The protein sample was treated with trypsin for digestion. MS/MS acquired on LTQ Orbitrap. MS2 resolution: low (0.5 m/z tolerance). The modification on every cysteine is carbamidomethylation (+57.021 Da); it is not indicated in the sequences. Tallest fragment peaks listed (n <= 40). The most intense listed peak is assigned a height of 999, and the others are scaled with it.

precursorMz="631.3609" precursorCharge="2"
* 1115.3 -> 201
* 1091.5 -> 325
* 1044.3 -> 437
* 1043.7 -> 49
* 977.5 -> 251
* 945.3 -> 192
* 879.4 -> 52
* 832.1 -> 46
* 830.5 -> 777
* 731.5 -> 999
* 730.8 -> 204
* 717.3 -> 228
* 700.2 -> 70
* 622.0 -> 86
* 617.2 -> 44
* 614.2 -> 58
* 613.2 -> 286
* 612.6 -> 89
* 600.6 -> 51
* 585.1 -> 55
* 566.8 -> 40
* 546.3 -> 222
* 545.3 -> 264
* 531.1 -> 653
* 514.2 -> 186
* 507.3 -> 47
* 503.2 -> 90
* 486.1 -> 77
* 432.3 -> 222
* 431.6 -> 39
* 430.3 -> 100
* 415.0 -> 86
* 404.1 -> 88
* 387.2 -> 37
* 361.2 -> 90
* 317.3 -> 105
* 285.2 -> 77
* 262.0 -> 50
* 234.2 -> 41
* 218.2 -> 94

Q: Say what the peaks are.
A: y2 (218.2); y3 (317.3); y4 (430.3); y5 (545.3); y7 (731.5); y8 (830.5); y9 (977.5); y10 (1091.5); b3 (285.2); b4 (432.3); b5 (531.1); b7 (717.3); b8 (832.1); b9 (945.3); b10 (1044.3); b11 (1115.3); b4-NH3 (415.0); b5-NH3 (514.2); b6-NH3 (613.2); b7-NH3 (700.2); a4 (404.1); a5 (503.2)

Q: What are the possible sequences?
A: AVNFVVSDLVAK, 0.99

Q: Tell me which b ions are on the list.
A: b3, b4, b5, b7, b8, b9, b10 and b11.

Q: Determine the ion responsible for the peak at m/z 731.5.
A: The peak at m/z 731.5 is the ion y7, which here means the last 7 residues (VSDLVAK), charge 1+.